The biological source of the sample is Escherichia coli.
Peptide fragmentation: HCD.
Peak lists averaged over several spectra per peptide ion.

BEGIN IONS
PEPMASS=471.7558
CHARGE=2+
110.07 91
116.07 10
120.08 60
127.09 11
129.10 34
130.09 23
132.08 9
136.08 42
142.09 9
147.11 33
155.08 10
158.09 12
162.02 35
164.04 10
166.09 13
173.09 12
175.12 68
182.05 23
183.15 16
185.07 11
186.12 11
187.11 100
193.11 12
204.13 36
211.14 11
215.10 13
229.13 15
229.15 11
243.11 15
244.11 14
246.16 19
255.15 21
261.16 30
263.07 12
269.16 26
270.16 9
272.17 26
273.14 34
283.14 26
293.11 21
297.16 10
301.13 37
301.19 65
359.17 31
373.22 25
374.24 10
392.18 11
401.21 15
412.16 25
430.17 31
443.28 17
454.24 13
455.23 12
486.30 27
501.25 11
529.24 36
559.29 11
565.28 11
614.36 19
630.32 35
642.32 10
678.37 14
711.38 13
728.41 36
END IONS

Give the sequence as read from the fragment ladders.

Precursor record: m/z 471.7558 | charge 2+ | neutral mass 941.497 Da.

y series, C-terminal residue first, counted from water plus a proton (19.018):
y1 147.11: +128.09 = K
y2 204.13: +57.02 = G
y3 301.19: +97.06 = P
What remains between the final y ion and the whole peptide (MH+)? 641.31 = an unread stretch

b ladder from the N-terminus, baseline proton = 1.007:
b2 301.13: +300.12 = a gap that may be H + Y, or N + W (this step gives no order)
b3 430.17: +129.04 = E
b4 529.24: +99.07 = V
b5 642.32: +113.08 = L/I
How far from the last b ion to MH+ minus water? 282.17 = an unread stretch

So far the sequence reads [300.12]EVLPGK, with masses in place of the unread parts. L = Leu or Ile.

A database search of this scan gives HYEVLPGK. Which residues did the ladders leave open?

300.12 = HY (calculated 300.122)
The whole peptide comes to 941.497 Da, against 941.497 measured.

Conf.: high, 99%
Annotated peaks:
147.11: y1
204.13: y2
301.19: y3
301.13: b2
430.17: b3
529.24: b4
642.32: b5
129.10: y1-H2O
130.09: y1-NH3
186.12: y2-H2O
187.11: y2-NH3
412.16: b3-H2O
273.14: a2
501.25: a4
392.18: internal YEV
110.07: Imm-H
136.08: Imm-Y